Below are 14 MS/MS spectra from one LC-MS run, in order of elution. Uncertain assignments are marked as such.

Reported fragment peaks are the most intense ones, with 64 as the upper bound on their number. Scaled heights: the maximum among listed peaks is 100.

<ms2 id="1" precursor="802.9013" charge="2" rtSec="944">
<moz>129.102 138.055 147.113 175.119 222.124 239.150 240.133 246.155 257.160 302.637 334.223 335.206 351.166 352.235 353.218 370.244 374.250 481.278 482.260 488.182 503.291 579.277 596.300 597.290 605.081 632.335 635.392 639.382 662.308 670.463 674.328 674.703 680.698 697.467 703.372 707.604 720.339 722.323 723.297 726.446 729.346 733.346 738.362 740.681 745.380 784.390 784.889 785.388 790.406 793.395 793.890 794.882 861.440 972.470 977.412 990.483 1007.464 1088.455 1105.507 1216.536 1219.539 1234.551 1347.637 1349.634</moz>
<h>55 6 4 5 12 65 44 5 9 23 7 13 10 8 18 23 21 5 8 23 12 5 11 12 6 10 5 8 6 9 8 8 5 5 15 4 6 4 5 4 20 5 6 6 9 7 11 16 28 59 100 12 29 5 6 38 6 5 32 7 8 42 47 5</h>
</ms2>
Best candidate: QKIEDEASAEEARK via the M+1 peak (high)
Peak assignments: 793.890 -> prec-NH3^2; 239.150 -> b_2-H2O; 793.395 -> prec-H2O^2; 129.102 -> y_1-H2O; 1347.637 -> y_12; 240.133 -> b_2-NH3; 1234.551 -> y_11; 990.483 -> y_9; 1105.507 -> y_10; 861.440 -> y_8; 790.406 -> y_7; 370.244 -> b_3; 374.250 -> y_3; 729.346 -> b_13^2; 353.218 -> b_3-NH3; 703.372 -> y_6; 597.290 -> b_5-NH3; 503.291 -> y_4; 596.300 -> b_5-H2O; 632.335 -> y_5; 257.160 -> b_2; 674.328 -> y_12^2; 482.260 -> b_4-NH3; 352.235 -> b_3-H2O; 1216.536 -> y_11-H2O; 720.339 -> b_13-H2O^2; 738.362 -> y_13^2; 481.278 -> b_4-H2O; 972.470 -> b_9; 147.113 -> y_1

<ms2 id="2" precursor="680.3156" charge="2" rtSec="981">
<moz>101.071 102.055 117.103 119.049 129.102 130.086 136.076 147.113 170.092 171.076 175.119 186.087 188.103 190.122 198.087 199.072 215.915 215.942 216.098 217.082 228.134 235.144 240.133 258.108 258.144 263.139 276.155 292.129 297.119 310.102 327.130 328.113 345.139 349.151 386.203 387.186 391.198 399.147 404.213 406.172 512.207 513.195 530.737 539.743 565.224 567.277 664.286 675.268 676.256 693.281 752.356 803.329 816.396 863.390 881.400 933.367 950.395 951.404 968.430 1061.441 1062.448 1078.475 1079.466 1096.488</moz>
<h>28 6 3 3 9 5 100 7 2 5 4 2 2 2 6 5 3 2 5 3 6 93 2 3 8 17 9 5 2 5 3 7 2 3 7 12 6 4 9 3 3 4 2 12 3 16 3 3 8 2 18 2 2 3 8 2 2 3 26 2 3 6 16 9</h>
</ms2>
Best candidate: YVQSEANYQEK via the M+1 peak (high)
Peak assignments: 136.076 -> immonium Y; 235.144 -> a_2; 101.071 -> immonium Q; 968.430 -> y_8; 752.356 -> y_6; 263.139 -> b_2; 567.277 -> y_4; 1079.466 -> y_9-NH3; 539.743 -> y_9-H2O^2; 387.186 -> y_3-NH3; 129.102 -> y_1-H2O; 276.155 -> y_2; 1096.488 -> y_9; 404.213 -> y_3; 881.400 -> y_7; 258.144 -> y_2-H2O; 386.203 -> y_3-H2O; 147.113 -> y_1; 102.055 -> immonium E; 1078.475 -> y_9-H2O; 228.134 -> int VQ; 198.087 -> int QS-H2O; 391.198 -> b_3; 130.086 -> y_1-NH3; 216.098 -> int QS; 292.129 -> int YQ; 199.072 -> int SE-H2O; 258.108 -> int QE; 327.130 -> int QSE-H2O; 217.082 -> int SE; 406.172 -> int NYQ; 863.390 -> y_7-H2O; 349.151 -> int ANY; 951.404 -> y_8-NH3; 188.103 -> int QS-CO; 186.087 -> int AN; 345.139 -> int QSE

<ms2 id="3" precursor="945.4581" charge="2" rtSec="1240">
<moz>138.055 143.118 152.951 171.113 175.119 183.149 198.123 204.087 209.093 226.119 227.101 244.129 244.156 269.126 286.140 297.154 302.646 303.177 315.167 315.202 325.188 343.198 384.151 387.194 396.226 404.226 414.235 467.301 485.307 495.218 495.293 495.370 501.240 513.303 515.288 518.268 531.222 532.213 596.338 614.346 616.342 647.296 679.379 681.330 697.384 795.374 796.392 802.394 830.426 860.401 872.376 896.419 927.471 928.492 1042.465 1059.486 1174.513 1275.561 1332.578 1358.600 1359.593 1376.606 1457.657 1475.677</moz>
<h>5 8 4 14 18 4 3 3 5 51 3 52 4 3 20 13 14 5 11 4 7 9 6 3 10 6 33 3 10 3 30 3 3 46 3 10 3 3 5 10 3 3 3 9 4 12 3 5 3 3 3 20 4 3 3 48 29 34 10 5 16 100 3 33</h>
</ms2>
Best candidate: VADKVTTDYTNYNTQR via the M+1 peak (high)
Peak assignments: 1376.606 -> y_11; 244.129 -> int DK; 1059.486 -> y_8; 513.303 -> b_5; 1275.561 -> y_10; 1475.677 -> y_12; 414.235 -> b_4; 495.293 -> b_5-H2O; 1174.513 -> y_9; 896.419 -> y_7; 286.140 -> b_3; 175.119 -> y_1; 1359.593 -> y_11-NH3; 171.113 -> b_2; 795.374 -> y_6; 315.167 -> int ADK; 396.226 -> b_4-H2O; 614.346 -> b_6; 485.307 -> a_5; 518.268 -> y_4; 681.330 -> y_5; 343.198 -> int DKV; 143.118 -> a_2; 404.226 -> y_3; 802.394 -> y_13^2; 1358.600 -> y_11-H2O; 596.338 -> b_6-H2O; 303.177 -> y_2; 697.384 -> b_7-H2O; 1042.465 -> y_8-NH3; 501.240 -> y_4-NH3; 830.426 -> b_8; 1457.657 -> y_12-H2O

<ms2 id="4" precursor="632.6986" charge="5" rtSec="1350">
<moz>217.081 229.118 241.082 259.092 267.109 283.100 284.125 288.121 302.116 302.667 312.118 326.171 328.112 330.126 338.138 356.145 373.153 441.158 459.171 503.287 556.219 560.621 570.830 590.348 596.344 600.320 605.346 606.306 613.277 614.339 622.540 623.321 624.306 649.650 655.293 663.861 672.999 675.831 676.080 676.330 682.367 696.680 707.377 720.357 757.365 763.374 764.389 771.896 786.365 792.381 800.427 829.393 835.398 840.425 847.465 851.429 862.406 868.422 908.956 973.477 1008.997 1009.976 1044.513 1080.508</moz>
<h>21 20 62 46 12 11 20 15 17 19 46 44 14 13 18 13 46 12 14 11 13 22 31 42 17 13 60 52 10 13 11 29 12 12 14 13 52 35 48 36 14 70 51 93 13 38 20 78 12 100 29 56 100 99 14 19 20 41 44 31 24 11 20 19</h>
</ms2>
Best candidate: EAEEPVESEAAAEHHESGEAIRPAEVTQR via the M+1 peak (high)
Peak assignments: 792.381 -> y_22^3; 835.398 -> y_23^3; 840.425 -> y_15^2; 720.357 -> y_20^3; 771.896 -> y_14^2; 696.680 -> y_19^3; 241.082 -> int EE-H2O; 606.306 -> y_16^3; 672.999 -> y_18^3; 707.377 -> y_13^2; 312.118 -> b_3-H2O; 259.092 -> int EE; 326.171 -> int EPV; 908.956 -> y_16^2; 868.422 -> y_24^3; 763.374 -> y_21^3; 570.830 -> y_10^2; 973.477 -> y_17^2; 800.427 -> y_7; 1008.997 -> y_18^2; 560.621 -> y_15^3; 217.081 -> int ES; 1044.513 -> y_19^2; 229.118 -> int VE; 288.121 -> int SEA; 655.293 -> b_6; 459.171 -> b_4; 663.861 -> y_12^2; 556.219 -> b_5; 330.126 -> b_3; 356.145 -> int EEP; 267.109 -> int EH; 441.158 -> b_4-H2O

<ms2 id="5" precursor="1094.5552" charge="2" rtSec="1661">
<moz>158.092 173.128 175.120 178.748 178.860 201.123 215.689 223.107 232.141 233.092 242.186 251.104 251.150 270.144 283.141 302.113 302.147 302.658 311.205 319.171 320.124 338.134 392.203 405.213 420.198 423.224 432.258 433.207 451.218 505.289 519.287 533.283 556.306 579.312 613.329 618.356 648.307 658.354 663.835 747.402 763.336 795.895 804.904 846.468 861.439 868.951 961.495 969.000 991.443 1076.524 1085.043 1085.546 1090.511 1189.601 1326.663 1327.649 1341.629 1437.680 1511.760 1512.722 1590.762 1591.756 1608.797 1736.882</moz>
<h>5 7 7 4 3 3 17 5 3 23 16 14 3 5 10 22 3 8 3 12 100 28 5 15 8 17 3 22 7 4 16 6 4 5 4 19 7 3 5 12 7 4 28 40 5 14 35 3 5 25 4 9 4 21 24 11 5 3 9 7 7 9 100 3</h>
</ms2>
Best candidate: YSSLKPGQHLDDVEVSISGR via the M+1 peak (high)
Peak assignments: 320.124 -> b_3-H2O; 1608.797 -> y_15; 846.468 -> y_8; 961.495 -> y_9; 804.904 -> y_15^2; 338.134 -> b_3; 1076.524 -> y_10; 1326.663 -> y_12; 233.092 -> b_2-H2O; 433.207 -> b_4-H2O; 1189.601 -> y_11; 618.356 -> y_6; 423.224 -> a_4; 519.287 -> y_5; 242.186 -> int LK; 868.951 -> y_16^2; 251.104 -> b_2; 747.402 -> y_7; 319.171 -> y_3; 283.141 -> int PGQ; 1511.760 -> y_14; 1085.546 -> prec-NH3^2; 1591.756 -> y_15-NH3; 420.198 -> int PGQH; 175.120 -> y_1; 173.128 -> int SL-CO; 648.307 -> int PGQHLD; 451.218 -> b_4; 1590.762 -> y_15-H2O; 533.283 -> int PGQHL; 579.312 -> b_5; 861.439 -> b_8; 663.835 -> y_12^2; 223.107 -> a_2; 1341.629 -> b_12; 158.092 -> y_1-NH3; 556.306 -> b_10^2; 795.895 -> y_15-H2O^2; 1085.043 -> prec-H2O^2; 201.123 -> int SL; 432.258 -> y_4; 658.354 -> b_6-H2O; 251.150 -> int HL; 232.141 -> y_2; 1736.882 -> y_16; 302.147 -> y_3-NH3; 1437.680 -> y_13-NH3; 969.000 -> y_18^2

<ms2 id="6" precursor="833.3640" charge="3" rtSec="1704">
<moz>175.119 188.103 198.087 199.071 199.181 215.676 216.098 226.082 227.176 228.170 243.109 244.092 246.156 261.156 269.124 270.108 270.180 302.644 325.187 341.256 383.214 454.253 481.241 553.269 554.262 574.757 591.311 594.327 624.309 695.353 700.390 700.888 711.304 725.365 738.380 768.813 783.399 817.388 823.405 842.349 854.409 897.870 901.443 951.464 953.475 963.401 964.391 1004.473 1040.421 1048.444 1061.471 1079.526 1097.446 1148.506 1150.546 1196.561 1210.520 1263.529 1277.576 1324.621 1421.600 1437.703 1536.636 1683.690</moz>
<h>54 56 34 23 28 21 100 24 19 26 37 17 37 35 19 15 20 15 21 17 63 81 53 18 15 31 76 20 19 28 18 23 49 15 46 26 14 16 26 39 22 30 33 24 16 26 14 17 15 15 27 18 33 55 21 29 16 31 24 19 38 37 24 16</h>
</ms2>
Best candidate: NTADGLNQFDGTDSC[Carbamidomethyl]YFHAHAR via the M+1 peak (fairly high)
Peak assignments: 216.098 -> b_2; 454.253 -> y_4; 591.311 -> y_5; 383.214 -> y_3; 188.103 -> a_2; 1148.506 -> y_9; 175.119 -> y_1; 711.304 -> y_12^2; 738.380 -> y_6; 842.349 -> y_14^2; 1421.600 -> y_12; 246.156 -> y_2; 243.109 -> int NQ; 198.087 -> b_2-H2O; 901.443 -> y_7; 1097.446 -> y_19-NH3^2; 1263.529 -> y_10; 574.757 -> y_9^2; 897.870 -> y_15-NH3^2; 1061.471 -> y_8; 768.813 -> y_13^2; 963.401 -> y_16^2; 1536.636 -> y_13; 199.071 -> b_2-NH3; 269.124 -> b_3-H2O; 244.092 -> int ADG; 1683.690 -> y_14; 554.262 -> b_6-H2O; 270.108 -> b_3-NH3

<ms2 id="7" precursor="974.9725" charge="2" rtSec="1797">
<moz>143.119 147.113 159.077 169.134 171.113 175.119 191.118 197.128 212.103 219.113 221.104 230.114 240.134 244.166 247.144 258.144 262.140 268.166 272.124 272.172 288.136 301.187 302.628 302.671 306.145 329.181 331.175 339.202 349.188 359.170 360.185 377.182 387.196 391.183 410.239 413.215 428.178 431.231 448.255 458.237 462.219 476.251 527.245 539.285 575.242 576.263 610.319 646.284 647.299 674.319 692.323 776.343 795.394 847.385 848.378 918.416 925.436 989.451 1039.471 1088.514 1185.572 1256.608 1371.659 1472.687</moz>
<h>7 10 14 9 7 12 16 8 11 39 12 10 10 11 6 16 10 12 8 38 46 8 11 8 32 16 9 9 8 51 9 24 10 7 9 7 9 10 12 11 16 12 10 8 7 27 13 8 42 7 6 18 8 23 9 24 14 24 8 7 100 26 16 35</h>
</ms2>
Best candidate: FASAVTDAPVAAAEANAEDK via the M+1 peak (high)
Peak assignments: 1185.572 -> y_12; 359.170 -> b_4-H2O; 288.136 -> b_3-H2O; 647.299 -> y_6; 219.113 -> b_2; 1472.687 -> y_15; 306.145 -> b_3; 576.263 -> y_5; 1256.608 -> y_13; 377.182 -> b_4; 918.416 -> y_9; 989.451 -> y_10; 847.385 -> y_8; 776.343 -> y_7; 258.144 -> int SAV; 191.118 -> a_2; 462.219 -> y_4; 329.181 -> int ASAV; 159.077 -> int AS; 476.251 -> b_5; 448.255 -> a_5; 268.166 -> int APV; 212.103 -> int ASA-H2O; 458.237 -> b_5-H2O; 147.113 -> y_1; 230.114 -> int ASA; 262.140 -> y_2; 240.134 -> int SAV-H2O; 410.239 -> int PVAAA; 169.134 -> int PV-CO; 339.202 -> int APVA; 197.128 -> int PV; 539.285 -> int PVAAAE; 349.188 -> a_4; 272.124 -> int AAE; 171.113 -> int AV; 674.319 -> b_7-H2O; 1088.514 -> y_11; 391.183 -> y_3; 143.119 -> int AV-CO; 692.323 -> b_7

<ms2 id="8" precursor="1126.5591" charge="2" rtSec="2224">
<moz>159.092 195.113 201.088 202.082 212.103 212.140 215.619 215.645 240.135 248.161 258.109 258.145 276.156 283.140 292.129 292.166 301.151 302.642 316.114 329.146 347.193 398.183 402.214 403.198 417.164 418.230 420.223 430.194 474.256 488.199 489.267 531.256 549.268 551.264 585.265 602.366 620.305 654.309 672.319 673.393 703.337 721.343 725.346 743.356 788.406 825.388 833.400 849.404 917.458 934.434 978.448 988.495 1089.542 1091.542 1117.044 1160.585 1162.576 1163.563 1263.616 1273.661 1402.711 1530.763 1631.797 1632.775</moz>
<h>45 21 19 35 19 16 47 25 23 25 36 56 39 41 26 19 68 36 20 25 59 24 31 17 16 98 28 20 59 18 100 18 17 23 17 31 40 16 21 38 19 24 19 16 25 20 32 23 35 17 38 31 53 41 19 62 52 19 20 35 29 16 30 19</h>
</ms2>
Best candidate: KYQEATQELATAEDALAAAEK via the M+1 peak (high)
Peak assignments: 489.267 -> y_5; 418.230 -> y_4; 301.151 -> int ATQ; 1160.585 -> y_12; 347.193 -> y_3; 258.145 -> y_2-H2O; 1089.542 -> y_11; 1162.576 -> b_10; 283.140 -> int ATQ-H2O; 1091.542 -> b_9; 620.305 -> b_5; 276.156 -> y_2; 673.393 -> y_7; 978.448 -> b_8; 258.109 -> int QE; 1273.661 -> y_13; 917.458 -> y_9; 988.495 -> y_10; 402.214 -> b_3-H2O; 1631.797 -> y_16; 1402.711 -> y_14; 420.223 -> b_3; 292.129 -> int YQ; 329.146 -> int QEA; 788.406 -> y_8; 721.343 -> b_6; 849.404 -> b_7; 316.114 -> int AED; 1263.616 -> b_11; 430.194 -> int QEAT; 825.388 -> b_15^2; 201.088 -> int EA; 703.337 -> b_6-H2O; 292.166 -> b_2; 1117.044 -> prec-H2O^2; 531.256 -> b_4-H2O; 549.268 -> b_4; 403.198 -> b_3-NH3; 417.164 -> int TAED; 1530.763 -> y_15

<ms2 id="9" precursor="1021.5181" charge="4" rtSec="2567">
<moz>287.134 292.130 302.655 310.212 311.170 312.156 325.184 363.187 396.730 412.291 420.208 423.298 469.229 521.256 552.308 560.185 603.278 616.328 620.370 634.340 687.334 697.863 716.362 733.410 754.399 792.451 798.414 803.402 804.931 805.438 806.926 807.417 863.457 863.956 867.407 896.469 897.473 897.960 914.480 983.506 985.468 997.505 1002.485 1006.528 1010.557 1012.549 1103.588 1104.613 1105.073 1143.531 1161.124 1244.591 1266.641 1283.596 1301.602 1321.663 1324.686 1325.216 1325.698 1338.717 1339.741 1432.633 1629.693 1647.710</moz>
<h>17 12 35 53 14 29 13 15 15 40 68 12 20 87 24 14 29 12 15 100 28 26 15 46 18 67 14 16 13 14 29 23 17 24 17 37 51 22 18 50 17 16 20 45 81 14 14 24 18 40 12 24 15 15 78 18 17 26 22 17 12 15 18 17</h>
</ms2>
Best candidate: AFPPHHPLIPVDYQLTGQPVLIGGTMGTC[Carbamidomethyl]SYVLTGTDK via the M+2 peak (fairly high)
Peak assignments: 634.340 -> y_6; 521.256 -> y_5; 1010.557 -> b_9; 1301.602 -> y_12; 420.208 -> y_4; 310.212 -> int IPV; 897.473 -> b_8; 983.506 -> y_9; 733.410 -> y_7; 1006.528 -> b_18^2; 1143.531 -> y_10; 896.469 -> y_8; 312.156 -> int PVD; 603.278 -> int PVDYQ; 806.926 -> b_14^2; 687.334 -> b_6; 1325.216 -> b_25^2; 863.956 -> b_15^2+i; 1244.591 -> y_11; 469.229 -> int PPHH; 287.134 -> int TGQ; 863.457 -> b_15^2; 997.505 -> b_18-H2O^2; 1432.633 -> y_13; 363.187 -> y_3; 716.362 -> int PVDYQL; 1283.596 -> y_12-H2O; 798.414 -> b_14-NH3^2; 325.184 -> int QPV; 423.298 -> int LIPV; 616.328 -> y_6-H2O; 292.130 -> int YQ; 1161.124 -> b_21^2

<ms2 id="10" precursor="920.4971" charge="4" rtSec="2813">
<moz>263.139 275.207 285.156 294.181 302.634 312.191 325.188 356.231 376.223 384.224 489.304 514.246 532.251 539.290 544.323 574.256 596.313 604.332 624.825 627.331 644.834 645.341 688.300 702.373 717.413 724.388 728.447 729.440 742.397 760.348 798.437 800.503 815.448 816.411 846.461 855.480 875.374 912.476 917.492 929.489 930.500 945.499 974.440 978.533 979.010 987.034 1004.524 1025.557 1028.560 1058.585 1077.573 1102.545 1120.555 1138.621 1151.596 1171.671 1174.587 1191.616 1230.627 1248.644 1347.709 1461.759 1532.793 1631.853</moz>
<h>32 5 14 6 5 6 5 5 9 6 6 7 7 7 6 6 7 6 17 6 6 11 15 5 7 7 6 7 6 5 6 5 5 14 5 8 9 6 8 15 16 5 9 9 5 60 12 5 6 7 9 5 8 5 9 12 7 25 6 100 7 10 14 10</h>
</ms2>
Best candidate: VYLKPQSNFNPITETSLIVANVPFSAEIDDVKK via the M+2 peak (high)
Peak assignments: 1248.644 -> y_11; 263.139 -> b_2; 1191.616 -> b_10; 624.825 -> y_11^2; 930.500 -> b_8; 688.300 -> int PQSNFN; 285.156 -> int VAN; 1532.793 -> y_14; 1004.524 -> y_9; 645.341 -> b_11^2+i; 1461.759 -> y_13; 1631.853 -> b_14; 1077.573 -> b_9; 1151.596 -> y_10; 376.223 -> b_3; 917.492 -> y_8; 1347.709 -> y_12; 1174.587 -> b_10-NH3; 596.313 -> b_10^2; 539.290 -> b_9^2; 717.413 -> y_6; 312.191 -> int PIT; 1230.627 -> y_11-H2O; 604.332 -> y_5; 489.304 -> y_4; 644.834 -> b_11^2; 294.181 -> int PIT-H2O; 384.224 -> int VANV; 275.207 -> y_2; 846.461 -> y_7; 325.188 -> int NPI

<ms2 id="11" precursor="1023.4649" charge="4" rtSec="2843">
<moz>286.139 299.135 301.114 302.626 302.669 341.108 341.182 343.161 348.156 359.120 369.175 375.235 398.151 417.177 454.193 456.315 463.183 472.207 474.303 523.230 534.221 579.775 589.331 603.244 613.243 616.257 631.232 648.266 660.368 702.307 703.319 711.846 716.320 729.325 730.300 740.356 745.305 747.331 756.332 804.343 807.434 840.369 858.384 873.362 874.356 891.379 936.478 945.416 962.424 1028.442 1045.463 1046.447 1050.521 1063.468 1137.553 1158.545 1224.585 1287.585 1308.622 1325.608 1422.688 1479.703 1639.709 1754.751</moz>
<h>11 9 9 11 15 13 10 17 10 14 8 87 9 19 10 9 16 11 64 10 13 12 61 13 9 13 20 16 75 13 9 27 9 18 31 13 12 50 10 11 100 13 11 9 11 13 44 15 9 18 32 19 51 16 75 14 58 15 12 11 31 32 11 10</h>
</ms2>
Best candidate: FAEDANVGSATIESGIEDNLMGLDC[Carbamidomethyl]GPTSSNEFADVISR via the M+2 peak (fairly high)
Peak assignments: 807.434 -> y_7; 375.235 -> y_3; 1137.553 -> y_10; 660.368 -> y_6; 474.303 -> y_4; 589.331 -> y_5; 1224.585 -> y_11; 1050.521 -> y_9; 747.331 -> b_7; 936.478 -> y_8; 1479.703 -> y_14; 1045.463 -> b_11-H2O; 730.300 -> b_7-NH3; 1422.688 -> y_13; 711.846 -> y_13^2; 631.232 -> b_6-NH3; 417.177 -> int MGLD; 1046.447 -> b_11-NH3; 729.325 -> b_7-H2O; 343.161 -> int DNL; 463.183 -> b_4; 648.266 -> b_6; 1063.468 -> b_11; 1287.585 -> b_13-H2O; 359.120 -> int EDN; 1158.545 -> b_12-H2O; 341.108 -> int EDN-H2O; 534.221 -> b_5; 891.379 -> b_9; 616.257 -> int PTSSNE; 740.356 -> y_14^2; 472.207 -> int IEDN; 286.139 -> int GLD; 874.356 -> b_9-NH3; 1754.751 -> y_16; 348.156 -> b_3; 301.114 -> int DAN; 962.424 -> b_10

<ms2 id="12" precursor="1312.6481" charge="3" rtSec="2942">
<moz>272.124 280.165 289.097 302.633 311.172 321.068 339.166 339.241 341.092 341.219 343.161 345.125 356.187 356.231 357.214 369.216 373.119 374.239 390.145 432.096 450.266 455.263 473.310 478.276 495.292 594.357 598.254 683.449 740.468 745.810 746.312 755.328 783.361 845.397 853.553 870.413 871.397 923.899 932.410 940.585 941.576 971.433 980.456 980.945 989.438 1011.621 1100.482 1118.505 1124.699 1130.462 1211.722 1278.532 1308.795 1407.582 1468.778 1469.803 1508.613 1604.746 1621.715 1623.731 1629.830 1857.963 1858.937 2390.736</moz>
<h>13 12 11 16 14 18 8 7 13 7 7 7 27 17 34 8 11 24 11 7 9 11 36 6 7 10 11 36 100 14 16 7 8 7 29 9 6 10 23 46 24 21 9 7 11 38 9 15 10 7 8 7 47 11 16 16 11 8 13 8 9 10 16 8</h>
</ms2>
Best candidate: STTASGEVHTFC[Carbamidomethyl]ETINQLVTQC[Carbamidomethyl]C[Carbamidomethyl]PSLASLGPIVQVK via the M+3 peak (fairly high) or STTASGEVHTFC[Carbamidomethyl]ETINQLVTQ[Deamidated]C[Carbamidomethyl]C[Carbamidomethyl]PSLASLGPIVQVK via the M+2 peak (very low)
Deamidation and a 13C precursor both add about 1 Da.
Peak assignments, assuming the first: 740.468 -> y_7; 1308.795 -> y_13; 940.585 -> y_9; 1011.621 -> y_10; 683.449 -> y_6; 473.310 -> y_4; 357.214 -> y_3-NH3; 853.553 -> y_8; 374.239 -> y_3; 932.410 -> b_17^2; 971.433 -> b_10; 321.068 -> int C[Carbamidomethyl]C[Carbamidomethyl]; 356.231 -> y_3-H2O; 746.312 -> b_14-H2O^2+i; 1118.505 -> b_11; 745.810 -> b_14-H2O^2; 272.124 -> b_3-H2O; 1621.715 -> b_15; 455.263 -> int NQLV; 1508.613 -> b_14; 289.097 -> int QC[Carbamidomethyl]; 1407.582 -> b_13; 390.145 -> int TQC[Carbamidomethyl]; 1124.699 -> y_11; 1857.963 -> y_17; 923.899 -> b_17-NH3^2; 980.456 -> b_18-NH3^2; 1100.482 -> b_11-H2O; 1211.722 -> y_12; 341.219 -> int QLV; 343.161 -> b_4-H2O; 345.125 -> int C[Carbamidomethyl]PS; 1278.532 -> b_12

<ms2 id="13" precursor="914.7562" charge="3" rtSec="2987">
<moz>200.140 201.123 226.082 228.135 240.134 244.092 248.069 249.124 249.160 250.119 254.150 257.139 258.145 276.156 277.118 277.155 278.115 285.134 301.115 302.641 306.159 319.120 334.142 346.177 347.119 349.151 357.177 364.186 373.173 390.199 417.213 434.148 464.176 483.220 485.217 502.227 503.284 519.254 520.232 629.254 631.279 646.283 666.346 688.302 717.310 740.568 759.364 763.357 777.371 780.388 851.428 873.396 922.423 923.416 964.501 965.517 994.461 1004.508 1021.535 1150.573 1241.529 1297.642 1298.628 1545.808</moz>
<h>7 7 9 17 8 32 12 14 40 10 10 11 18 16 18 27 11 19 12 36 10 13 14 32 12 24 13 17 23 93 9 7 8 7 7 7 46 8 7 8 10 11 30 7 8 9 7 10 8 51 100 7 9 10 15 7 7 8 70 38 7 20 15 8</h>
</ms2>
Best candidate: IYSINEGYASC[Carbamidomethyl]WFEGIANYINEK via the M+1 peak (high)
Peak assignments: 851.428 -> y_7; 390.199 -> y_3; 1021.535 -> y_9; 780.388 -> y_6; 503.284 -> y_4; 249.160 -> a_2; 1150.573 -> y_10; 244.092 -> int NE; 346.177 -> b_3-H2O; 666.346 -> y_5; 277.155 -> b_2; 349.151 -> int ANY; 373.173 -> y_3-NH3; 1297.642 -> y_11; 258.145 -> y_2-H2O; 277.118 -> int FE; 228.135 -> int IN; 364.186 -> b_3; 276.156 -> y_2; 964.501 -> y_8; 334.142 -> int FEG; 249.124 -> int FE-CO; 357.177 -> int INE; 319.120 -> int C[Carbamidomethyl]W-CO; 301.115 -> int NEG; 347.119 -> int C[Carbamidomethyl]W; 248.069 -> int SC[Carbamidomethyl]; 278.115 -> int NY; 763.357 -> y_6-NH3; 923.416 -> b_8-NH3; 250.119 -> int NY-CO; 226.082 -> int NE-H2O; 417.213 -> y_7-H2O^2; 922.423 -> b_8-H2O; 777.371 -> b_7; 1004.508 -> y_9-NH3; 464.176 -> int NEGY; 201.123 -> int SI; 759.364 -> b_7-H2O; 434.148 -> int SC[Carbamidomethyl]W; 200.140 -> int IN-CO

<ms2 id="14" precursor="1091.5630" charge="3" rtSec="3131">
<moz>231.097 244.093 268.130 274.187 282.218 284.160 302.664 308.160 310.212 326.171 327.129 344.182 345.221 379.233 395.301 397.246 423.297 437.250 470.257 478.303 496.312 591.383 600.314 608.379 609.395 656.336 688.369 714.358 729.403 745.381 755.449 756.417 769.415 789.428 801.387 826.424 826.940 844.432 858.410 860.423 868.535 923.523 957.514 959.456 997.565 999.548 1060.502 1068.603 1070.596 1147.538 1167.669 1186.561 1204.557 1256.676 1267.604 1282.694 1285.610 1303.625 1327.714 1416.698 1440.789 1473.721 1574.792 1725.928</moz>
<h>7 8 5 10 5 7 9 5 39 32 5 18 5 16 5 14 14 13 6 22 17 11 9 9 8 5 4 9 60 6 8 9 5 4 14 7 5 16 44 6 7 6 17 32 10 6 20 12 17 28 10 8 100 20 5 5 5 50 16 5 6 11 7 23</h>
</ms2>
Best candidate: SVPLVIGQFLEAVDQTTGIVGSTTGSNYYVR via the M+1 peak (medium) or SVPLVIGQFLEAVDQ[Deamidated]TTGIVGSTTGSNYYVR (very low) or SVPLVIGQ[Deamidated]FLEAVDQTTGIVGSTTGSNYYVR (very low)
Deamidation and a 13C precursor both add about 1 Da.
Peak assignments, assuming the first: 1204.557 -> y_11; 1303.625 -> y_12; 858.410 -> y_7; 310.212 -> int VPL; 959.456 -> y_8; 1147.538 -> y_10; 478.303 -> b_5-H2O; 1060.502 -> y_9; 496.312 -> b_5; 379.233 -> b_4-H2O; 801.387 -> y_6; 397.246 -> b_4; 423.297 -> int PLVI; 437.250 -> y_3; 1473.721 -> y_14; 591.383 -> b_6-H2O; 274.187 -> y_2; 714.358 -> y_5; 608.379 -> int PLVIGQ; 600.314 -> y_4; 244.093 -> int DQ; 609.395 -> b_6; 284.160 -> b_3; 1285.610 -> y_12-H2O; 1416.698 -> y_13

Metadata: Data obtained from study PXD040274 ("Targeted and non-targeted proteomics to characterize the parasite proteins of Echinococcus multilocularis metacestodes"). The material is from Echinococcus multilocularis. The study characterises the proteome of in vitro grown Echinococcus multilocularis metacestodes, comparing vesicle tissue, vesicle fluid and conditioned culture medium, plus vesicle fluid from infected mice, and uses targeted proteomics to follow uptake of HA-tagged antigen B subunits. Recorded for this sample: material: metacestode vesicle tissue; method: nanoLC C18, Q Exactive, data-dependent label-free. The protease here was trypsin. Fragmentation method: HCD.